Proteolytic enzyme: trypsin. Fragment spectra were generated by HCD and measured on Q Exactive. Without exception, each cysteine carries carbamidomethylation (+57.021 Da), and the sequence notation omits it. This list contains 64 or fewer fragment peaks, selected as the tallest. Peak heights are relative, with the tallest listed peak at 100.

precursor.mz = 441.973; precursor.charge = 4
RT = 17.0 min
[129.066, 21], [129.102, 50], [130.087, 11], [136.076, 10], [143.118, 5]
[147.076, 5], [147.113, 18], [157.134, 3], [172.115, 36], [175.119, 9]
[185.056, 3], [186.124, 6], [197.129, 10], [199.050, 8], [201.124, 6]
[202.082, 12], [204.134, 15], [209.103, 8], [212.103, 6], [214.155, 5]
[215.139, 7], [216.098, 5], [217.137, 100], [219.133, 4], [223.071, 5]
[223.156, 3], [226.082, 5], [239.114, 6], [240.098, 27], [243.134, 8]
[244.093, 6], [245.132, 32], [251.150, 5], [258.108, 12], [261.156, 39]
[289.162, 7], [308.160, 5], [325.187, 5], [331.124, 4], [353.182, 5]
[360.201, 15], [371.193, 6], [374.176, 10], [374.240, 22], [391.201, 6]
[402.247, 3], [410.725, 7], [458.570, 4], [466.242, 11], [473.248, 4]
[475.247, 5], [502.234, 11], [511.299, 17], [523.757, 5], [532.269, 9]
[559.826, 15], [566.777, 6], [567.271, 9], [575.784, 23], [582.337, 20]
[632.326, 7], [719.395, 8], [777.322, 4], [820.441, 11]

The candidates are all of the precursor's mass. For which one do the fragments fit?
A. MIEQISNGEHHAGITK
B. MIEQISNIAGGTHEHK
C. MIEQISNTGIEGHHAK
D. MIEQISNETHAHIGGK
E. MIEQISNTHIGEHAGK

Answer: D

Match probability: 99%
Peak assignments:
  217.14 a2
  129.10 y1-H2O
  261.16 y3
  245.13 b2
  240.10 int EQ-H2O
  575.78 y11 2+
  374.24 y4
  582.34 y6
  147.11 y1
  511.30 y5
  360.20 y7 2+
  204.13 y2
  258.11 int EQ
  202.08 int SN
  820.44 y8
  502.23 b4
  466.24 y9-H2O 2+
  130.09 y1-NH3
  374.18 b3
  532.27 y10 2+
  567.27 y11-NH3 2+
  209.10 int HA
  243.13 int IE
  719.40 y7
  632.33 y12 2+
  410.73 y8 2+
  215.14 int IE-CO
  371.19 int IEQ
  566.78 y11-H2O 2+
  239.11 int TH
  186.12 y2-H2O
  201.12 int IS
  244.09 int NE
  226.08 int NE-H2O
  251.15 int HI
  475.25 y9 2+
  216.10 int NE-CO
  523.76 y10-NH3 2+
  353.18 int IEQ-H2O
  331.12 int SNE
  223.16 int HI-CO